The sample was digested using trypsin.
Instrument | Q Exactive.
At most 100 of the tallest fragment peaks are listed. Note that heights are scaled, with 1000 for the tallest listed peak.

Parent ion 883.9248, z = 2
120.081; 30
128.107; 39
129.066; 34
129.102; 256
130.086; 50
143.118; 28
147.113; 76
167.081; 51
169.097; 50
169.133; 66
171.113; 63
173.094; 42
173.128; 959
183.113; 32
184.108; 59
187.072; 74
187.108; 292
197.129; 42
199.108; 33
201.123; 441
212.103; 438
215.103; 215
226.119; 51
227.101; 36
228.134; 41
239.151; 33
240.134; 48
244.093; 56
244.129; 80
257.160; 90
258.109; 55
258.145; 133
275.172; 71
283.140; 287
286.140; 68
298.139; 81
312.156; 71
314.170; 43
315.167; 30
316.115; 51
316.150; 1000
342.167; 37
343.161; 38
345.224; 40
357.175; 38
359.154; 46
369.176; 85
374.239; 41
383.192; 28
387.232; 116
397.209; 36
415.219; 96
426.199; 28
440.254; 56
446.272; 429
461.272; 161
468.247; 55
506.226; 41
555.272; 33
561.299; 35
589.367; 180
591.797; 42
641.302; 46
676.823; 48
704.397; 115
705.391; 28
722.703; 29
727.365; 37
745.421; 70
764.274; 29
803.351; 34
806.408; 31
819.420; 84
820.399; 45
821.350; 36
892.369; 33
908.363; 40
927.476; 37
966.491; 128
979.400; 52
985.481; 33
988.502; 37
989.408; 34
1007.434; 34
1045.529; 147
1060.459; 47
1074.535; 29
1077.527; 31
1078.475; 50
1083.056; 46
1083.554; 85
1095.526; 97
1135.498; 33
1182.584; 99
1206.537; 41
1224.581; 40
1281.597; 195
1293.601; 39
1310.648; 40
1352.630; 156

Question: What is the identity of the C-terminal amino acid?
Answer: K = lysine.

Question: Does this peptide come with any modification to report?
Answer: None to report.

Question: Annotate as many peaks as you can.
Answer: y1 at 147.11, y2 at 275.17, y3 at 374.24, y4 at 461.27, y5 at 589.37, y6 at 704.40, y7 at 819.42, y8 at 966.49, y9 at 1095.53, y10 at 1224.58, y11 at 1281.60, y11^2 at 641.30, y12 at 1352.63, y12^2 at 676.82, b2 at 201.12, b3 at 316.15, b4 at 415.22, y1-H2O at 129.10, y1-NH3 at 130.09, y2-H2O at 257.16, y2-NH3 at 258.15, y9-H2O at 1077.53, b2-H2O at 183.11, b3-H2O at 298.14, b4-H2O at 397.21, b5-H2O at 468.25, a2 at 173.13, int AG at 129.07, int VA-CO at 143.12, int SV-H2O at 169.10, int VA at 171.11, int GE at 187.07, int SV at 187.11, int VD at 215.10, int VQ at 228.13, int DK at 244.13, int AGE at 258.11, int DVA at 286.14, int VDV at 314.17, int SVQ at 315.17, int GEE at 316.12, int DVAG at 343.16, int VAGE at 357.18, int DDK at 359.15, int FDDK at 506.23, F immonium at 120.08

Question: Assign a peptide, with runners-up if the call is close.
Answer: TVDVAGEEFDDKSVQK
ID confidence: 99%